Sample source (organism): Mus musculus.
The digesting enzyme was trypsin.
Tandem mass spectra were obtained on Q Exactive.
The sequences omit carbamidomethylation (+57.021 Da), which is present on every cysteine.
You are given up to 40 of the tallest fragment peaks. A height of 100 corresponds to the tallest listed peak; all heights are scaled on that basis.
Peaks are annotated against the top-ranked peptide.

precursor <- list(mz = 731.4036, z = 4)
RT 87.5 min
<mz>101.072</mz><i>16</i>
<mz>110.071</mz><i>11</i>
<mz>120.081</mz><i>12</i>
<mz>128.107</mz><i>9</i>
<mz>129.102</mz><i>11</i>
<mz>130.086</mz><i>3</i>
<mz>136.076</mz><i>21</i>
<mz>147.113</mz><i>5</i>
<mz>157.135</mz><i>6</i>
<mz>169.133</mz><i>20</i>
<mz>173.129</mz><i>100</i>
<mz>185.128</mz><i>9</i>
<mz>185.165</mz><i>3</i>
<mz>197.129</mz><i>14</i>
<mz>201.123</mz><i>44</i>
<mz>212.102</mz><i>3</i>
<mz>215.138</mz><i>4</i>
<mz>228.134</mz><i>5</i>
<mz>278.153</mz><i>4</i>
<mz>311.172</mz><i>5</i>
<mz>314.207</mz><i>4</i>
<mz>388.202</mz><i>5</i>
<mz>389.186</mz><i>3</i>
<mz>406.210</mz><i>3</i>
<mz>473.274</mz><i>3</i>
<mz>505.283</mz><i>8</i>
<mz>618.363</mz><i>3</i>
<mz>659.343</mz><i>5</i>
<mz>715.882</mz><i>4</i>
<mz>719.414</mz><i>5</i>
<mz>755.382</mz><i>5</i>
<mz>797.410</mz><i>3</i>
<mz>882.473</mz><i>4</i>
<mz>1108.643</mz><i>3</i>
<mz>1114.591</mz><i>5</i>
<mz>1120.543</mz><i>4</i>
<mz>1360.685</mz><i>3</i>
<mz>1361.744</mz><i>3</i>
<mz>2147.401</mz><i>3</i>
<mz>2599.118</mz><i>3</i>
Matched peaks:
Imm-Q	101.07
Imm-H	110.07
y1-H2O	129.10
y1-NH3	130.09
Imm-Y	136.08
y1	147.11
internal-IA-CO	157.14
internal-PV-CO	169.13
a2	173.13
internal-IA	185.13
internal-PV	197.13
b2	201.12
internal-NP	212.10
internal-TI	215.14
internal-LN	228.13
y2	278.15
internal-NPV	311.17
b3	314.21
y3-H2O	388.20
y3-NH3	389.19
y3	406.21
internal-PVLY	473.27
y4	505.28
y5	618.36
y6	719.41
y7	882.47
y9	1108.64
y18++	1114.59
y23++	1361.74
ID: TVIANPVLYLNNHIHDILYTIVQMK
Probability: 90%
Modifications: none
Elemental formula: C135H216N34O36S
Theoretical neutral mass: 2921.5837 Da
Error: +0.5 ppm
Explained intensity: 86%
Cleavages seen: 11 of 24
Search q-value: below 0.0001
Protein: DmX-like protein 2 (Dmxl2, Q8BPN8)